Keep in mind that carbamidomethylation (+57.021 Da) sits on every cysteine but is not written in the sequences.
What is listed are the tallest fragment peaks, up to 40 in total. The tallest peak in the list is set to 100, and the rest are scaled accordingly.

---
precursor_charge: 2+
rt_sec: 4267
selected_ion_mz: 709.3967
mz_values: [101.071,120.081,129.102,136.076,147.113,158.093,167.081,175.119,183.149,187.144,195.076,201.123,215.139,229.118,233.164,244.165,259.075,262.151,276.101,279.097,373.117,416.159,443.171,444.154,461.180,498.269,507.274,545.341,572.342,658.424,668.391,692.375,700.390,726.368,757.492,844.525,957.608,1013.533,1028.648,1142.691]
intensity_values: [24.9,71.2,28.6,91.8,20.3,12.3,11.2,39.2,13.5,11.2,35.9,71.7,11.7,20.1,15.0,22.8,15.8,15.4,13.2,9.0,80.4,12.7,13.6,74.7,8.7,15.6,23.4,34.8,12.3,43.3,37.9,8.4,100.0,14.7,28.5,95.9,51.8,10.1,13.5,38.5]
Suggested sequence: QM[+15.9949]NALSVLGLLSR, secure, 99%
PTMs: oxidation on M2 | Calculated monoisotopic mass: 1416.7759 Da | Intensity explained: 61% | Cleavages seen: 9 of 12
Ion assignments:
- p-H2O(2+), 700.390
- y8, 844.525
- b3-NH3, 373.117
- b4-NH3, 444.154
- internal-LS, 201.123
- y9, 957.608
- y6, 658.424
- y1, 175.119
- y11, 1142.691
- y5, 545.341
- y7, 757.492
- a1, 101.071
- b2-NH3, 259.075
- y2, 262.151
- b4-H2O, 443.171
- y10, 1028.648
- b2, 276.101
- y1-NH3, 158.093
- b4, 461.180

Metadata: Digestion: trypsin. The measurements were made on Q Exactive HF.